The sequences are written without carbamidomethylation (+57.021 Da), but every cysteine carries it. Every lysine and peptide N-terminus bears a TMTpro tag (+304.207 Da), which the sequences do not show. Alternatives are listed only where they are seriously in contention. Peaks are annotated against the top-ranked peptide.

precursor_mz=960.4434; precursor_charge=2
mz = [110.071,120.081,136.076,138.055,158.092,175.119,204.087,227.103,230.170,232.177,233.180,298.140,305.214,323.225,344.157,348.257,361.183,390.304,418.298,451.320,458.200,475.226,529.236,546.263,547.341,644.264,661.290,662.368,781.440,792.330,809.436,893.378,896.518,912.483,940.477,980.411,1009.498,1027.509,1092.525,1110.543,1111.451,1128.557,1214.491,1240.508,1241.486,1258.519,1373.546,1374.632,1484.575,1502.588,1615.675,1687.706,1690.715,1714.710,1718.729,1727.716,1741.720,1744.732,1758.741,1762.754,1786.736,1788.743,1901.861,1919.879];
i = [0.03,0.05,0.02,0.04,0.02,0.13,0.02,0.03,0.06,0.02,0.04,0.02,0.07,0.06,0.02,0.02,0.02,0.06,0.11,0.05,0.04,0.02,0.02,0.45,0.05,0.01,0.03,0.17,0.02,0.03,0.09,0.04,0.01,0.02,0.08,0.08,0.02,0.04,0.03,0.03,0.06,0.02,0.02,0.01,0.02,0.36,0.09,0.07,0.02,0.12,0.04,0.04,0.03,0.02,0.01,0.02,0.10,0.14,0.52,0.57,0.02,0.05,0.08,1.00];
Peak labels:
175.119,y1
361.183,y3
475.226,y4
546.263,y5
661.290,y6
792.330,y7
893.378,y8
980.411,y9
1111.451,y10
1258.519,y11
1373.546,y12
1502.588,y13
418.298,b1
547.341,b2
662.368,b3
809.436,b4
940.477,b5
1027.509,b6
1128.557,b7
1374.632,b9
158.092,y1-NH3
344.157,y3-NH3
458.200,y4-NH3
529.236,y5-NH3
644.264,y6-NH3
1240.508,y11-H2O
1241.486,y11-NH3
1484.575,y13-H2O
1009.498,b6-H2O
1110.543,b7-H2O
390.304,a1
781.440,a4
912.483,a5
1919.879,prec
120.081,imm(F)
305.214,tag ion
Proposed peptides: {"LEDFMSTMDANGER": 0.99}
Mods: only the fixed ones
Elemental formula: C73[13C]7H127N19[15N]2O29S2
Calculated mass: 1918.8726 Da
Organism: Rattus norvegicus
Observed mass: 1918.872 Da
Stretches of unproven order: G12-E13

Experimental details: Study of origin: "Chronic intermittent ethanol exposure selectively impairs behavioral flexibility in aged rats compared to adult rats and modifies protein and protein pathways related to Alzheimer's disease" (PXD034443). The sample originates from Rattus norvegicus. Recorded for this sample: material: hippocampus; time: aged (70 weeks old at start); tmt mix: ethanol gavage and water gavage rats; fraction: 21. The sample was digested using trypsin. The instrument was Q Exactive HF.